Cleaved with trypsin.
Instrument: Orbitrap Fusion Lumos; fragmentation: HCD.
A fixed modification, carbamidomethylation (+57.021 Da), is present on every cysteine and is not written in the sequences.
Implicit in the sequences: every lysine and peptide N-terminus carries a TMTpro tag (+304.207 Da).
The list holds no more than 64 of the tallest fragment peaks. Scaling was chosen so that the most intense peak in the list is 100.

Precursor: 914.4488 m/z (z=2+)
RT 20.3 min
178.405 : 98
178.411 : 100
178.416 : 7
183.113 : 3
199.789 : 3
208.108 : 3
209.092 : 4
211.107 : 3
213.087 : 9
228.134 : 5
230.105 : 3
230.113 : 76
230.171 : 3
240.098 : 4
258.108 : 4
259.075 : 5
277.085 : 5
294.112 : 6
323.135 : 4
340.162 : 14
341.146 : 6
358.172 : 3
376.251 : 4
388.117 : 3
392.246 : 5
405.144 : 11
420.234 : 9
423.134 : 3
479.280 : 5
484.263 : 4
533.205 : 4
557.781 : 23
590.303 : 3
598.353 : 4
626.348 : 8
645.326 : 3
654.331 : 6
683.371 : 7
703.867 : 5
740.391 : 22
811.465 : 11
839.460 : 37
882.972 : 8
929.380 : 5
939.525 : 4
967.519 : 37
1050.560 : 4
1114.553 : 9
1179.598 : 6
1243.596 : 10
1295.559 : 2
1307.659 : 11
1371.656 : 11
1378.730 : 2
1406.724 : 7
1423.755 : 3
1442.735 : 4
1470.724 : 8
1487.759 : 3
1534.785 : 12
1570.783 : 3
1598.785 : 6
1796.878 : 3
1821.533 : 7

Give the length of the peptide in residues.
The peptide has 14 residues.

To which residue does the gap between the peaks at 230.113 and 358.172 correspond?
gap=128.059; residue=glutamine (Q); residue mass=128.059

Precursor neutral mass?
The expression (m/z − 1.00728) × 2 evaluates to 1826.883 Da.

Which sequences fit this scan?
SSFGGVQM[Oxidation]EQVQPN
Certainty: 99%

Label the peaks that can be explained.
213.087 y2-NH3 | 230.113 y2 | 340.162 y3-H2O | 341.146 y3-NH3 | 358.172 y3 | 392.246 b1 | 405.144 internal QM[Oxidation]E | 479.280 b2 | 533.205 internal QM[Oxidation]EQ | 598.353 a3 | 626.348 b3 | 683.371 b4 | 740.391 b5 | 811.465 a6 | 839.460 b6 | 939.525 a7 | 967.519 b7 | 1050.560 b8-CH4SO | 1114.553 b8 | 1179.598 b9-CH4SO | 1243.596 b9 | 1307.659 b10-CH4SO | 1371.656 b10 | 1406.724 b11-CH4SO | 1442.735 a11 | 1470.724 b11 | 1534.785 b12-CH4SO | 1570.783 a12 | 1598.785 b12

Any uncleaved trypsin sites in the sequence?
Count: 0.

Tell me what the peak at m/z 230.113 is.
m/z 230.113 is assigned as y2, that is, the last 2 residues (PN), charge 1+.

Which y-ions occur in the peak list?
y2 and y3.